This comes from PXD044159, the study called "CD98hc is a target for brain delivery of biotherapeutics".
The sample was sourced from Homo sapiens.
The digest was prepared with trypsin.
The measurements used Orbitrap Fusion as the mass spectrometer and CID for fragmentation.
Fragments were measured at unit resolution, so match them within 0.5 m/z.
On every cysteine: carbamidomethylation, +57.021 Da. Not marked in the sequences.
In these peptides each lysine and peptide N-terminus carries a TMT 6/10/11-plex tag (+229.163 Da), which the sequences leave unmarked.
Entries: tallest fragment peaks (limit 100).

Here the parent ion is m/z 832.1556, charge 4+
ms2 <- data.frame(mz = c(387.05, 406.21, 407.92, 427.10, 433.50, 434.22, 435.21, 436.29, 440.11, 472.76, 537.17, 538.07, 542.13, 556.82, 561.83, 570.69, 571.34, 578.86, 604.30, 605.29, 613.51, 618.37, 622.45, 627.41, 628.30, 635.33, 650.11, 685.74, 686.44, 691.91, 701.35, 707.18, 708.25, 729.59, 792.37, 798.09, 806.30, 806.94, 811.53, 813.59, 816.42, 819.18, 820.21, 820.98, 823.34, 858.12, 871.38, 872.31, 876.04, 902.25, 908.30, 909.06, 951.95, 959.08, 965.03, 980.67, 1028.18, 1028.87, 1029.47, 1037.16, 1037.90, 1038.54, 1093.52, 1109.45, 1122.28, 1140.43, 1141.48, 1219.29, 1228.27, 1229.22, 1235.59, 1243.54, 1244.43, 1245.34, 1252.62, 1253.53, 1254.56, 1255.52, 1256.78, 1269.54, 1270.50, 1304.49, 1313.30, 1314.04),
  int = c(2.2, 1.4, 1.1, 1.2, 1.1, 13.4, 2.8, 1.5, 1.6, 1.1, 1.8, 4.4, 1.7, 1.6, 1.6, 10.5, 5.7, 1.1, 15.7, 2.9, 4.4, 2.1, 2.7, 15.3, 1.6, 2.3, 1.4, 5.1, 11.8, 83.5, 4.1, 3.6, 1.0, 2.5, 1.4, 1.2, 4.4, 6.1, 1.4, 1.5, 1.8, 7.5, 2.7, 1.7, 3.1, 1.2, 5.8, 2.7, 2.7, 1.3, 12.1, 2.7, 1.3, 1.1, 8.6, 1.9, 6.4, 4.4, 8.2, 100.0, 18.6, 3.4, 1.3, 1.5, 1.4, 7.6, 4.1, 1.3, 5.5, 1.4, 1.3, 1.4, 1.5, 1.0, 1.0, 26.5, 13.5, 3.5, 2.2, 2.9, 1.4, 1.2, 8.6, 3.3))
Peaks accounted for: {"635.33": "y5", "622.45": "y11++", "806.30": "y15++", "1037.16": "y20++", "691.91": "y20+++", "1313.30": "y26++", "965.03": "y29+++ +P(+15.99)GP", "434.22": "b2 +GF", "604.30": "b4 +P(+15.99)G", "701.35": "b5 +P", "871.38": "b7 +P(+15.99)G", "1140.43": "b10 +PDG", "570.69": "b10++", "1253.53": "b11 +L", "627.41": "b11++", "908.30": "y17++ or y27+++", "435.21": "b2 isotope", "605.29": "b4 isotope", "872.31": "b7 isotope", "1141.48": "b10 isotope", "1254.56": "b11 isotope"}
Possible peptides:
1) GFP(+15.99)GPP(+15.99)GPDGLP(+15.99)GSM(+15.99)GPP(+15.99)GTP(+15.99)SVDHGFLVTR (0.65)
Observed mass: 3324.593 Da